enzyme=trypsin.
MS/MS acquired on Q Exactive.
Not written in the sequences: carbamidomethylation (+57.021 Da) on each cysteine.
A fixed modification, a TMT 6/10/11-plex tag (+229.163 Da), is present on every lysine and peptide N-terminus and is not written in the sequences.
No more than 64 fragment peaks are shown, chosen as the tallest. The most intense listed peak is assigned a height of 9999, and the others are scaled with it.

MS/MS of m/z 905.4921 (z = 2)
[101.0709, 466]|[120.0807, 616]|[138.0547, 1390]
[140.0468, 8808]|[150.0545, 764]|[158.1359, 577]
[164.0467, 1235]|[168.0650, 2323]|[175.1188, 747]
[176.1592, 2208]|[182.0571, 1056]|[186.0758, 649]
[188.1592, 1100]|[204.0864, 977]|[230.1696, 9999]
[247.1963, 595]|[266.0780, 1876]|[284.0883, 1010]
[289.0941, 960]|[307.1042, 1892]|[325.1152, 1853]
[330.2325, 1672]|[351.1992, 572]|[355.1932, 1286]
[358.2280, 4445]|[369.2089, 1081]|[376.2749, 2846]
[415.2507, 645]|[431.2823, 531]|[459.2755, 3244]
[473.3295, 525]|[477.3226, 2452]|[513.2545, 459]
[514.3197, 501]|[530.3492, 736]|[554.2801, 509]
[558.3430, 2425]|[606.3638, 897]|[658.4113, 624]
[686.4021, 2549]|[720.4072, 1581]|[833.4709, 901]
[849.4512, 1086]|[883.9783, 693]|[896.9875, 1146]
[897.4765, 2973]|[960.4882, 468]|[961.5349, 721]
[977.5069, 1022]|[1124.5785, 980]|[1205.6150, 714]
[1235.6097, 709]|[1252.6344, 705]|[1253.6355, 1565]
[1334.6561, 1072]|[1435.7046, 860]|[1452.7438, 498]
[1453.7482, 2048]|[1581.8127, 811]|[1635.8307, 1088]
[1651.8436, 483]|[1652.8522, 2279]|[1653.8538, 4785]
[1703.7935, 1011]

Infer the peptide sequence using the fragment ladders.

Precursor record: m/z 905.4921 | charge 2+ | neutral mass 1808.970 Da.

Stepping through the y ions from the C-terminus, beginning from water plus a proton (19.018):
y1 376.2749: +357.2571 = K(+229.16)
y2 477.3226: +101.0477 = T
y3 606.3638: +129.0412 = E
y4 720.4072: +114.0434 = N
y5 849.4512: +129.0440 = E
y6 977.5069: +128.0557 = Q
y7 1124.5785: +147.0716 = F
y8 1252.6344: +128.0559 = Q
y10 1452.7438: +200.1094 = a gap that could be L/I + S, or T + V
Last y ion to whole peptide (MH+): 357.23 = Q with the terminal +229.16

b ions: N-terminus first, starting mass one proton (1.007):
b1 358.2280: +357.2207 = Q with the terminal +229.16
b2 459.2755: +101.0475 = T
b3 558.3430: +99.0675 = V
b4 686.4021: +128.0591 = Q
b5 833.4709: +147.0688 = F
b6 961.5349: +128.0640 = Q

With a calculated mass of 1808.967 Da, QTVQFQENETK is the matched peptide.

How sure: near certain
Marked peaks: 376.2749: y1+, 477.3226: y2+, 606.3638: y3+, 720.4072: y4+, 849.4512: y5+, 977.5069: y6+, 1124.5785: y7+, 1252.6344: y8+, 1452.7438: y10+, 358.2280: b1+, 459.2755: b2+, 558.3430: b3+, 686.4021: b4+, 833.4709: b5+, 961.5349: b6+, 960.4882: y6-NH3+, 554.2801: y7-NH3++, 1235.6097: y8-NH3+, 330.2325: a1+, 431.2823: a2+, 530.3492: a3+, 658.4113: a4+, 101.0709: immonium Q, 120.0807: immonium F, 230.1696: tag ion